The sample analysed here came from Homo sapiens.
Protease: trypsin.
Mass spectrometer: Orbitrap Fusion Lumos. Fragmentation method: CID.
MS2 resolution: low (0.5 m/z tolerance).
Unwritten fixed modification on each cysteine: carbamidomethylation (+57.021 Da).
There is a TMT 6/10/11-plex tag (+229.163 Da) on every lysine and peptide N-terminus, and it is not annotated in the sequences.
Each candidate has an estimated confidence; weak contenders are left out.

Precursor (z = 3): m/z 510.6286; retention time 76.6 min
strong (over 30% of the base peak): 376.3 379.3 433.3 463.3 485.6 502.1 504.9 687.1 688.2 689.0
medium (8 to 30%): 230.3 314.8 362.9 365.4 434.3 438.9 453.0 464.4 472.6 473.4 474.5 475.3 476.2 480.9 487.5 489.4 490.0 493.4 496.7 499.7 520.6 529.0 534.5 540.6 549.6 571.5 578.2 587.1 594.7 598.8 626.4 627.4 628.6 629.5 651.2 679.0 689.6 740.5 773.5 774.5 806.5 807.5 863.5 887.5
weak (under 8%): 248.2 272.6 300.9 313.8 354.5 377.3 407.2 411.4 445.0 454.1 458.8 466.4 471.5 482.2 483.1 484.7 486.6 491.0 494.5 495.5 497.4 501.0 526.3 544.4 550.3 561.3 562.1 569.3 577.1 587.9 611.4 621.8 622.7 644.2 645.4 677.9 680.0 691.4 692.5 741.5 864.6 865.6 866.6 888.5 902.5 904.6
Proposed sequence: RLEEFYSK
Est. probability: 99%
Other candidates: none in contention
Modifications: only the fixed ones
Chemical formula: C65[13C]8H114N14[15N]2O19
Calculated monoisotopic mass: 1528.8655 Da
Precursor mass error: -1.0 ppm
Explained intensity: 26%
Backbone bonds with an ion: 5 of 7
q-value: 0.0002
Protein match: Dystonin (DST, Q03001)
Taxon: Homo sapiens
Order taken from the database: R1-E3
Peak identities:
  376.3 y1
  463.3 y2
  626.4 y3
  773.5 y4
  902.5 y5
  314.8 b3++
  379.3 b4++
  904.6 b5
  453.0 b5++
  534.5 b6++
  611.4 b3-NH3
  504.9 prec-H2O+++
  377.3 y1 M+1
  464.4 y2 M+1
  627.4 y3 M+1
  774.5 y4 M+1